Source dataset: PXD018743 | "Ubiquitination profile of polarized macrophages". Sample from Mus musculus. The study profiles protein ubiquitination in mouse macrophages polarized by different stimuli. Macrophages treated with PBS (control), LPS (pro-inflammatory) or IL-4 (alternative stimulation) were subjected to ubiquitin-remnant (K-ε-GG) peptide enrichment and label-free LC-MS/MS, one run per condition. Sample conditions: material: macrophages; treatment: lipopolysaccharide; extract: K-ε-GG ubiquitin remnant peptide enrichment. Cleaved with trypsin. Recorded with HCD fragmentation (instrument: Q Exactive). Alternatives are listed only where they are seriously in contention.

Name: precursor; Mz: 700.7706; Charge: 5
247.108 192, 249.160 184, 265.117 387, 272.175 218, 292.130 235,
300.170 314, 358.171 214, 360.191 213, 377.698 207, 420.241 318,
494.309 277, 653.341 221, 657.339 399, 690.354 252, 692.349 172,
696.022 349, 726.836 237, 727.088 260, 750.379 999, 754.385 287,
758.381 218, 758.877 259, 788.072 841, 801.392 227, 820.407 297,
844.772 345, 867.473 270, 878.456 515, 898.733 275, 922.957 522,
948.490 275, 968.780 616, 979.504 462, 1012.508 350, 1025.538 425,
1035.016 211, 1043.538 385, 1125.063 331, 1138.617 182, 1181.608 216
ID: LWNKDPLTGILYQINSKSALTWHQARASC(cam)K (90%)
Bond coverage: 14 of 29
From protein: Macrophage mannose receptor 1 (Mrc1, Q61830)
Measured neutral mass: 3498.817 Da
Order taken from the database: L1-W2, N3-D5, N15-K17, S18-H23, A25-K30
Fragment assignments: 750.379 -> y19³⁺, 788.072 -> y20³⁺, 922.957 -> y16²⁺, 878.456 -> y23³⁺, 979.504 -> y17²⁺, 1025.538 -> b9, 657.339 -> b5, 1043.538 -> y18²⁺, 696.022 -> y18³⁺, 844.772 -> y22³⁺, 1125.063 -> y19²⁺, 300.170 -> b2, 820.407 -> y7, 754.385 -> b6, 948.490 -> y25³⁺, 867.473 -> b7, 758.877 -> y13²⁺ isotope, 292.130 -> YQ internal, 653.341 -> y17³⁺, 758.381 -> y13²⁺, 272.175 -> a2, 1181.608 -> y20²⁺, 358.171 -> NKD internal, 1035.016 -> y18-NH3²⁺, 377.698 -> b6²⁺, 1138.617 -> b10, 692.349 -> y6